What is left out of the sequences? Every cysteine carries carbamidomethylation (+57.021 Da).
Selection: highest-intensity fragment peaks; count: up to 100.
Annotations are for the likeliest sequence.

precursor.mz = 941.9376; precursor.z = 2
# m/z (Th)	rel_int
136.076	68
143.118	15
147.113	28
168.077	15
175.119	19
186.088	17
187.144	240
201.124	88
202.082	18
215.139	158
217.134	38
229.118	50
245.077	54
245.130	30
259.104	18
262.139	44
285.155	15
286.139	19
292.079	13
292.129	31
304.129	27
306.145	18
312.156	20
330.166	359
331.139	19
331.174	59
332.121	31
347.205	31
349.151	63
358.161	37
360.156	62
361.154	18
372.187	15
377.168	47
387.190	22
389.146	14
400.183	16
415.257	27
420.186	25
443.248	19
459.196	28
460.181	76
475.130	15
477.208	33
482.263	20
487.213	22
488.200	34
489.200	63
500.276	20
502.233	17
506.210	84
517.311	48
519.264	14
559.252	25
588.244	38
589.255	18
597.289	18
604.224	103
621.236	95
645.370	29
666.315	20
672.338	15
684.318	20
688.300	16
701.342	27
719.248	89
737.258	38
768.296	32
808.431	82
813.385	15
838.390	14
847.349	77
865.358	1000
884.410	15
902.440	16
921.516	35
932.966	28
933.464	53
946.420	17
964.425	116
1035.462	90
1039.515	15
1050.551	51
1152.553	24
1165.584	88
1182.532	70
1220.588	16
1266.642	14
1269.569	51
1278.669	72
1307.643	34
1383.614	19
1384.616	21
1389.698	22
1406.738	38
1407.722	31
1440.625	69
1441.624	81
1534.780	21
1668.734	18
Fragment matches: 147.113 is y1 +K, 262.139 is y2 +D, 377.168 is y3 +D, 506.210 is y4 +E, 621.236 is y5 +D, 768.296 is y6 +F, 865.358 is y7 +P, 964.425 is y8 +V, 1035.462 is y9 +A, 1182.532 is y10 +F, 1269.569 is y11 +S, 1383.614 is y12 +N, 1440.625 is y13 +G, 1668.734 is y15 +DI, 215.139 is b2 +TL, 330.166 is b3 +D, 443.248 is b4 +I, 500.276 is b5 +G, 701.342 is b7 +NS, 488.200 is y4-H2O, 847.349 is y7-H2O, 946.420 is y8-H2O, 312.156 is b3-H2O, 482.263 is b5-H2O, 597.289 is b6-NH3, 684.318 is b7-NH3, 902.440 is b9-NH3, 187.144 is a2, 415.257 is a4, 201.124 is int(LD-CO), 202.082 is int(NS), 217.134 is int(PF-CO), 229.118 is int(LD), 245.077 is int(DE), 245.130 is int(PF), 259.104 is int(GNS), 285.155 is int(IGN), 286.139 is int(DIG), 306.145 is int(SFA), 331.139 is int(NSF-H2O), 349.151 is int(NSF), 360.156 is int(PFD), 372.187 is int(IGNS), 400.183 is int(DIGN), 420.186 is int(NSFA), 475.130 is int(DEDD), 489.200 is int(PFDE), 604.224 is int(PFDED), 719.248 is int(PFDEDD), 1384.616 is y12 iso1, 1441.624 is y13 iso1
Sequence: TLDIGNSFAVPFDEDDK [almost certain]
PTMs: none
Formula: C83H123N19O31
Calculated monoisotopic mass: 1881.8632 Da
Explained intensity: 71%
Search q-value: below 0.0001
Precursor neutral mass: 1881.861 Da

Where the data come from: Digestion: trypsin. Ions fragmented via HCD.